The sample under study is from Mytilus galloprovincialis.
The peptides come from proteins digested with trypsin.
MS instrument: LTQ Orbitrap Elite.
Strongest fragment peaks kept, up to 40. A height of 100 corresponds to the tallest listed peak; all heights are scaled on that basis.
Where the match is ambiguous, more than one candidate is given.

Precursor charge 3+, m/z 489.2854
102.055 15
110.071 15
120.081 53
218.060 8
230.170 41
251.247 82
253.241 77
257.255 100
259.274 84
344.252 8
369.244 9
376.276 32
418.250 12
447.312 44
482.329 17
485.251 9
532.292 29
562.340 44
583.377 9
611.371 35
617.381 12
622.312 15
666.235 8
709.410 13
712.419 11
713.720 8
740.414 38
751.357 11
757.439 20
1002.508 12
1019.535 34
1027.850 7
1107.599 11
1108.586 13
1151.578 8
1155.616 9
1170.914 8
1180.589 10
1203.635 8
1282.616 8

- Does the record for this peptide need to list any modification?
  Yes, the peptide carries a TMT 6/10/11-plex tag on the N-terminus and a TMT 6/10/11-plex tag on K8.

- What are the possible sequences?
  [+229.1629]-RLEEFDAK[+229.1629]
Reliability: very high
Could also be: nothing close

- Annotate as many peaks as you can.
  imm(E) (102.055), imm(F) (120.081), cleaved tag (230.170), y1 (376.276), y2 (447.312), b2-NH3 (482.329), y3 (562.340), b3-NH3 (611.371), y4 (709.410), b4-NH3 (740.414), b4 (757.439), b6-NH3 (1002.508), b6 (1019.535)

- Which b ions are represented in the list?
  b4 and b6.

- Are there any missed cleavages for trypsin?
  The chain stayed uncut after R1, which makes 1.